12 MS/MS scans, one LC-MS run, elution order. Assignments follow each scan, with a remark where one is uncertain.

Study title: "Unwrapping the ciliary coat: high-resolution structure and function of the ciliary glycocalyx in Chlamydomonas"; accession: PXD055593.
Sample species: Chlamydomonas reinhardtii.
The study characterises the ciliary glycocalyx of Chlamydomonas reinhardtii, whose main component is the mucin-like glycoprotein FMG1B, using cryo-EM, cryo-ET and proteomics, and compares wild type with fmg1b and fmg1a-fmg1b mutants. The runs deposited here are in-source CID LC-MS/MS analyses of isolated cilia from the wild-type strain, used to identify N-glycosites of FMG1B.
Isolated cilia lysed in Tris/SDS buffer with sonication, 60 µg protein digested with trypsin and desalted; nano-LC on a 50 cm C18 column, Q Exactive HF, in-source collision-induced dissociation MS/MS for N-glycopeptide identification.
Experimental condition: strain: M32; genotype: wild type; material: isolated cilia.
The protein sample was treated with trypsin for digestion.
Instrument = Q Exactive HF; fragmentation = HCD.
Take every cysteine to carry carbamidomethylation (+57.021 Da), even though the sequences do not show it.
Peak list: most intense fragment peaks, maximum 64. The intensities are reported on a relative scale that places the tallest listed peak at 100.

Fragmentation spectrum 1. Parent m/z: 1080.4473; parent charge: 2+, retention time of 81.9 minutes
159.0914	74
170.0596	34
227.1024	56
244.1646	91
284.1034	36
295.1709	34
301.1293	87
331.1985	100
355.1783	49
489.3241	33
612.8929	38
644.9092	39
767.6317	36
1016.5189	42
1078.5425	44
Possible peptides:
1. WGGVEDGDDEDEEPEAVSPK: 60%
Peak identities:
- W immonium, 159.09
- EP internal, 227.10
- y2, 244.16
- b3, 301.13
- y3, 331.20

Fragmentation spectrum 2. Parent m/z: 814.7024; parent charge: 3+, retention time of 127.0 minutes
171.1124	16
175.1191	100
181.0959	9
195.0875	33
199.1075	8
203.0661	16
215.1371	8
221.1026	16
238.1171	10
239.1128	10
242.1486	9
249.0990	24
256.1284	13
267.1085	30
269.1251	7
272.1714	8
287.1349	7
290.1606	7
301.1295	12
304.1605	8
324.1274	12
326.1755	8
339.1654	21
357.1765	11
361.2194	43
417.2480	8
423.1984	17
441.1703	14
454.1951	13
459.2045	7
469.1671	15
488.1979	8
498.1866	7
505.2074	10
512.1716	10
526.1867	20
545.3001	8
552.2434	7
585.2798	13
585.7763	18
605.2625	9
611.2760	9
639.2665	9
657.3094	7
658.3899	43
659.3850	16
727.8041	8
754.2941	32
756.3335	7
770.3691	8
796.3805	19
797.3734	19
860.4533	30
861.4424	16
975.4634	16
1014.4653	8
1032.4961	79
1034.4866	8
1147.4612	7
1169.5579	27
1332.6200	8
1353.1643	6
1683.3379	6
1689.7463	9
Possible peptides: no peptide assigned

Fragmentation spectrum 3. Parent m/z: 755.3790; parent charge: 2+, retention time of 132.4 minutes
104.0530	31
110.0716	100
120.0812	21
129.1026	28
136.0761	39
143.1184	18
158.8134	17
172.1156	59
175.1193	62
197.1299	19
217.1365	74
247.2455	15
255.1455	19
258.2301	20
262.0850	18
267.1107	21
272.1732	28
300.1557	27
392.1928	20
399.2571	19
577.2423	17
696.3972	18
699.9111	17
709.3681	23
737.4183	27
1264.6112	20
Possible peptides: unknown

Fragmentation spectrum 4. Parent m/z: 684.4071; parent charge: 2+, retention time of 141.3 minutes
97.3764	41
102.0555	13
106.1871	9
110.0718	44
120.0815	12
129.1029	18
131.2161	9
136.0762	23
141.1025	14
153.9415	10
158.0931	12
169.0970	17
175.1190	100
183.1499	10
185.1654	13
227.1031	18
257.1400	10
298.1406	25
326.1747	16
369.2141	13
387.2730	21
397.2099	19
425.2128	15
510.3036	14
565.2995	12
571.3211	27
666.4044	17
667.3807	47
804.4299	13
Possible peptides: unknown

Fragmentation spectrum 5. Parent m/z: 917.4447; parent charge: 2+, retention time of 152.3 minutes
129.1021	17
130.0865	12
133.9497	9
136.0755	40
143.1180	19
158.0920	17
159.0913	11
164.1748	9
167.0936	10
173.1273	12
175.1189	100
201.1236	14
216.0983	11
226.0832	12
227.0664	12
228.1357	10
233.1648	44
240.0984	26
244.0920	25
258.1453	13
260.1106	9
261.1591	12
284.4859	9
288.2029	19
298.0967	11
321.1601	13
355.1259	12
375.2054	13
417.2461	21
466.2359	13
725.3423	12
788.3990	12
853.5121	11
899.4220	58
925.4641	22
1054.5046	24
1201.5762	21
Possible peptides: no confident match

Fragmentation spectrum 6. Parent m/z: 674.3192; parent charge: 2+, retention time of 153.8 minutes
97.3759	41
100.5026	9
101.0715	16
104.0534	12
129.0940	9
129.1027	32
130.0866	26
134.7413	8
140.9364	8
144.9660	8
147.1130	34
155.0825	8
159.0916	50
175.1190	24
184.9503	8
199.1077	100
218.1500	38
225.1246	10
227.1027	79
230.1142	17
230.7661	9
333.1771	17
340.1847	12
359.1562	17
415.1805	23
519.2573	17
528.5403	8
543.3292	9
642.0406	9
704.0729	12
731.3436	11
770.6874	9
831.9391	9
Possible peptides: none found

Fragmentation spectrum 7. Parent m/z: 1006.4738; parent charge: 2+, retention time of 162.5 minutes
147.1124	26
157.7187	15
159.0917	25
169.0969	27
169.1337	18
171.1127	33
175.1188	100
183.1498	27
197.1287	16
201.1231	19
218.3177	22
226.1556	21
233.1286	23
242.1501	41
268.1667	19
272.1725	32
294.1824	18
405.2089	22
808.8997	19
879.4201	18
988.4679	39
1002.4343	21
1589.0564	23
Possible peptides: none found

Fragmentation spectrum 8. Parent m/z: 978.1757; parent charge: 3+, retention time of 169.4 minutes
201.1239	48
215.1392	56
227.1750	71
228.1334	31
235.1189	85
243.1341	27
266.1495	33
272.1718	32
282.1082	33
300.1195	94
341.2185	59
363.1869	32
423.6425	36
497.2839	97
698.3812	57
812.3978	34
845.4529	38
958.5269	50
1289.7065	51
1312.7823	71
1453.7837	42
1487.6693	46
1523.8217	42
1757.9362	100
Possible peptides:
1. ILMSGTESQLDPHAYAFLLTGGVGVAER: 90%
Organism: Chlamydomonas reinhardtii
Peak identities:
- b2, 227.18
- GVA internal, 228.13
- y5^2, 266.15
- y9, 845.45
- y10, 958.53
- y13, 1289.71
- y15, 1523.82
- y17, 1757.94

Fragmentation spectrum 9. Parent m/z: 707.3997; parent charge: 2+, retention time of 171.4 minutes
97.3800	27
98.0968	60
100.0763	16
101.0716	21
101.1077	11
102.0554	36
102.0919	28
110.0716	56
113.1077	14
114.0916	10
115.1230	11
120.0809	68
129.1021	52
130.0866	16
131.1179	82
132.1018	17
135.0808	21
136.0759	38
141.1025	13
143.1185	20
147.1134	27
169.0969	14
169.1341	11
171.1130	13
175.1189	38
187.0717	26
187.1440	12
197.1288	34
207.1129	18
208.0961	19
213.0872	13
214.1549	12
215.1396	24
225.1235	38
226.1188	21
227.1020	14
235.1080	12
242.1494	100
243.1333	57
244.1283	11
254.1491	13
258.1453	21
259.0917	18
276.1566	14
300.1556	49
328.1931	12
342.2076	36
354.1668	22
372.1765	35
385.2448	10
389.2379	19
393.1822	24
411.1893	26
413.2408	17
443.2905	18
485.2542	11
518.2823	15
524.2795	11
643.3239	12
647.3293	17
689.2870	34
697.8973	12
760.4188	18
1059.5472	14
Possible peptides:
1. IQLEGIIEELEK: 99%
Organism: Chlamydomonas reinhardtii
Peak identities:
- Q immonium, 101.07
- K immonium, 101.11
- E immonium, 102.06
- y1-H2O, 129.10
- y1-NH3, 130.09
- y1, 147.11
- a2, 214.15
- b2-NH3, 225.12
- b2, 242.15
- y2-H2O, 258.15
- y2, 276.16
- y3, 389.24
- y4, 518.28
- b5-NH3, 524.28
- y5, 647.33
- y6, 760.42
- y9, 1059.55

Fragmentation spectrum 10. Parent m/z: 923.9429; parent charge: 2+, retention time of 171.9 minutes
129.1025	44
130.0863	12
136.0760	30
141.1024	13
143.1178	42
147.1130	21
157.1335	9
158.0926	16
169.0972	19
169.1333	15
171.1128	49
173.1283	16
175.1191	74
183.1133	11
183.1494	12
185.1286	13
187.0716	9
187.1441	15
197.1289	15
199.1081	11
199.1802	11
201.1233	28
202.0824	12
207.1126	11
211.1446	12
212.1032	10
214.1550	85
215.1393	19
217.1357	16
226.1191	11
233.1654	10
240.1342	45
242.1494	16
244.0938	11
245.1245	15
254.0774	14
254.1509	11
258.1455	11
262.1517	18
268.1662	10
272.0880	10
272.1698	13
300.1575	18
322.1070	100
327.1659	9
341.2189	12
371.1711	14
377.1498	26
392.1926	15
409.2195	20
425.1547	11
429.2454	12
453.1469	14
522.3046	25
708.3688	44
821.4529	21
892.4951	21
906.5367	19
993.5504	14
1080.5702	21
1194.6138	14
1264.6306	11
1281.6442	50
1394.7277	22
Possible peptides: none found

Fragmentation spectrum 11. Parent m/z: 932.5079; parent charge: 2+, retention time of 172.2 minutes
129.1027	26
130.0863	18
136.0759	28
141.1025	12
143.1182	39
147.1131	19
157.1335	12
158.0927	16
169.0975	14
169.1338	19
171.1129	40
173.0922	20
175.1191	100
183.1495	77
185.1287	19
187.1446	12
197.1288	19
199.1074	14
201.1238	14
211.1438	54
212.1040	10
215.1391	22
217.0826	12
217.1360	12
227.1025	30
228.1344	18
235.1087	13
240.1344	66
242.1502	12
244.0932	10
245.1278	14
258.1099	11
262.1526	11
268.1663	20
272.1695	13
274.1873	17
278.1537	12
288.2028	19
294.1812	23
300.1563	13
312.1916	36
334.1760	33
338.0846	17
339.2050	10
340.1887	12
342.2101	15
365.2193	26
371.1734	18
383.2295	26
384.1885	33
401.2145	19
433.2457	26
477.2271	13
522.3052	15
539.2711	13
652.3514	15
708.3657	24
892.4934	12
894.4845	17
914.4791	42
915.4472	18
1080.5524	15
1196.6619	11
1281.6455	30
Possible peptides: not identified

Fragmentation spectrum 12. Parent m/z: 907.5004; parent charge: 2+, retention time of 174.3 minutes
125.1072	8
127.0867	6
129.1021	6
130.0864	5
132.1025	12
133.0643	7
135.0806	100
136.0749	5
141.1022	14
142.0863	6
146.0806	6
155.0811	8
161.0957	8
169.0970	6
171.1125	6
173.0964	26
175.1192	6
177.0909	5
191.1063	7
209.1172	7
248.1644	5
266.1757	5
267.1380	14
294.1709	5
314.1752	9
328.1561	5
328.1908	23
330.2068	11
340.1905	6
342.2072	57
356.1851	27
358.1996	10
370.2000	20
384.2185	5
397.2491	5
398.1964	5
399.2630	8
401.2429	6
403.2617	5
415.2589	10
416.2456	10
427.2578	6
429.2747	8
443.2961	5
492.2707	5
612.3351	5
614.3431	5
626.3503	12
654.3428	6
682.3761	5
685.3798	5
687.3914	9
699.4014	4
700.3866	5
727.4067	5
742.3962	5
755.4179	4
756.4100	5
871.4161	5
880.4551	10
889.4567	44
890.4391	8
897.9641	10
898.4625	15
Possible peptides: no confident match